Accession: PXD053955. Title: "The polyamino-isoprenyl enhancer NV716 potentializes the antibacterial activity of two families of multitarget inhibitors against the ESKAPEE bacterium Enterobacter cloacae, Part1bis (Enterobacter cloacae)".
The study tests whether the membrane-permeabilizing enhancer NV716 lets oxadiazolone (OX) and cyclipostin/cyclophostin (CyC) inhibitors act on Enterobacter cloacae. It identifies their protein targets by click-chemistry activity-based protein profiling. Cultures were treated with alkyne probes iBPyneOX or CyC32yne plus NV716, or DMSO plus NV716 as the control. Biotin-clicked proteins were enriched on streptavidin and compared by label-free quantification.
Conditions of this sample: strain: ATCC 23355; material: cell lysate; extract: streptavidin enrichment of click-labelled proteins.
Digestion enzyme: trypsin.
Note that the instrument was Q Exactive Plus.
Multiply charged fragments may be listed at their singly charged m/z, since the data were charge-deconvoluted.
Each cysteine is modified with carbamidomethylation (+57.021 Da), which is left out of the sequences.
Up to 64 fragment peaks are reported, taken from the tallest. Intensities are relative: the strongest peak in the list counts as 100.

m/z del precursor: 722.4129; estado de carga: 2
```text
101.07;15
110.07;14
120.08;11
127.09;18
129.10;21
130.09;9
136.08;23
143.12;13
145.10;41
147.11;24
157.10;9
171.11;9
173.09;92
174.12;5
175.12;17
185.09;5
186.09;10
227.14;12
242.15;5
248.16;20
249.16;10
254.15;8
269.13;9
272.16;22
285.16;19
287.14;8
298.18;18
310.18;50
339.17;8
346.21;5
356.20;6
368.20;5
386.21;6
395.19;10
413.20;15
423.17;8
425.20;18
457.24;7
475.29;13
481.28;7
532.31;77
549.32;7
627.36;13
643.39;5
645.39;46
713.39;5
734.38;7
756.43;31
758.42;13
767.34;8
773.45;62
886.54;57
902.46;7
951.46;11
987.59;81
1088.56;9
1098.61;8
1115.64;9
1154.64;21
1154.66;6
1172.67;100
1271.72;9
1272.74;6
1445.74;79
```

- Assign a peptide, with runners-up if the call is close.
  TAVGQTIQIGGGITK
Reliability: 99%
Other contenders: none close

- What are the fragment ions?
  147.11 is y1, 248.16 is y2, 475.29 is y5, 532.31 is y6, 645.39 is y7, 773.45 is y8, 886.54 is y9, 987.59 is y10, 1115.64 is y11, 1172.67 is y12, 173.09 is b2, 272.16 is b3, 457.24 is b5, 129.10 is y1-H2O, 130.09 is y1-NH3, 756.43 is y8-NH3, 1098.61 is y11-NH3, 549.32 is y11-H2O^2, 1154.66 is y12-H2O, 627.36 is y13-H2O^2, 254.15 is b3-H2O, 145.10 is a2, 143.12 is AV-CO internal, 157.10 is VG internal, 171.11 is AV internal, 186.09 is GQ internal, 242.15 is IQ internal, 269.13 is GQT-H2O internal, 285.16 is VGQ internal, 287.14 is GQT internal, 356.20 is AVGQ internal, 386.21 is VGQT internal, 101.07 is Q immonium